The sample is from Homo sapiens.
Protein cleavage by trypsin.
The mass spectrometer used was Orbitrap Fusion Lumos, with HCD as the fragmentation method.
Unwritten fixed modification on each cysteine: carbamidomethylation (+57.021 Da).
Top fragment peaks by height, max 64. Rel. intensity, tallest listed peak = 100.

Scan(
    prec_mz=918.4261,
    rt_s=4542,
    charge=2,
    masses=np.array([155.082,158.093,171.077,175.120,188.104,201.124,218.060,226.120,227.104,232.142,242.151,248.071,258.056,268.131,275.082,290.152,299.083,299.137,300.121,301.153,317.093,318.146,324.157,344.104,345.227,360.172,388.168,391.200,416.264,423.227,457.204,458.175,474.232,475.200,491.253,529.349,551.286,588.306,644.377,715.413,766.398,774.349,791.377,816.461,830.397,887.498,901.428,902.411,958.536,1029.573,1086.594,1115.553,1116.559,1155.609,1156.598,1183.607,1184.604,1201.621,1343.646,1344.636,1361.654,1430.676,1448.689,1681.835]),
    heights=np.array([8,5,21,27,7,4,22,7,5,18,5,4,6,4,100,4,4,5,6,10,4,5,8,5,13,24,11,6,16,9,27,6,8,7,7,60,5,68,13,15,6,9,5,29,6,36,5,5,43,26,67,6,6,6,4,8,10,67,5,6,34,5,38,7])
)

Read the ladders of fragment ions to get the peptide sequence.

Taking the precursor at m/z 918.4261 with its charge of 2+, we get a neutral mass of 1834.838 Da.

Start at 19.018 (water plus a proton) and follow the y series from the C-terminus:
y1 175.120: +156.102 = R
y2 232.142: +57.022 = G
y3 345.227: +113.085 = L/I
y4 416.264: +71.037 = A
y5 529.349: +113.085 = L/I
y6 644.377: +115.028 = D
y7 715.413: +71.036 = A
y8 816.461: +101.048 = T
y9 887.498: +71.037 = A
y10 958.536: +71.038 = A
y11 1029.573: +71.037 = A
y12 1086.594: +57.021 = G
y13 1201.621: +115.027 = tentatively D
y14 1361.654: +160.033 = C(+57.02)
y15 1448.689: +87.035 = S
Delta (MH+ - last y): 387.16 = unidentified residues

b ladder, read from the N-terminal end, beginning with a proton (1.007):
b2 218.060: +217.053 = perhaps C(+57.02) + G (order unknown)
b3 275.082: +57.022 = G
b4 388.168: +113.086 = L/I
b5 475.200: +87.032 = S

That gives <gap 217.053>GLSC<gap 115.027>GAAATADLALGR; these steps do not settle the rest. Each L may be isoleucine.

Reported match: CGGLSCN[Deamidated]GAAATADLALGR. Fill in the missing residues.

C[Carbamidomethyl]G accounts for the 217.053 gap (calc. 217.052).
N[Deamidated] accounts for the 115.027 gap (calc. 115.027).
The whole peptide comes to 1834.830 Da, against 1834.838 measured.

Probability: 0.99
Fragment matches:
y1-NH3	158.093
y1	175.120
int LS	201.124
b2	218.060
y2	232.142
int ALG	242.151
int SC	248.071
b3	275.082
y3	345.227
a4	360.172
b4	388.168
y4	416.264
b5	475.200
y5	529.349
y6	644.377
y7	715.413
y8	816.461
y9	887.498
y10	958.536
y11	1029.573
y12	1086.594
y13-H2O	1183.607
y13-NH3	1184.604
y13	1201.621
y14-H2O	1343.646
y14-NH3	1344.636
y14	1361.654
y15-H2O	1430.676
y15	1448.689